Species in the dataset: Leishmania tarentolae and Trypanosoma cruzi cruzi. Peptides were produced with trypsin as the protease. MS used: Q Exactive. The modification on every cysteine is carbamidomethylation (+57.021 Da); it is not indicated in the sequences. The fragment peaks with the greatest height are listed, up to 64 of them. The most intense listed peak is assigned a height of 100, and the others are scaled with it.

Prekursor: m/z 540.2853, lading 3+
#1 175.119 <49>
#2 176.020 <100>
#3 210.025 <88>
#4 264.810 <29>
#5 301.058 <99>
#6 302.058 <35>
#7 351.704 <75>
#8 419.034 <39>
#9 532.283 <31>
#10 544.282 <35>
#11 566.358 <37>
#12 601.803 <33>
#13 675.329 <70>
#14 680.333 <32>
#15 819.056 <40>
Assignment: LRFDGAAGEAGRGSVR 90%
Precursor error: +0.3 ppm; Intensity explained: 37%; Backbone bonds with an ion: 5 of 15; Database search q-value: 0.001; Residues the ladder does not order: L1-R2, G5-E9, A10-V15
Identified fragments:
* 175.12 = y1
* 351.70 = y7(2+)
* 544.28 = y12(2+)
* 601.80 = y13(2+)
* 675.33 = y14(2+)
* 532.28 = b4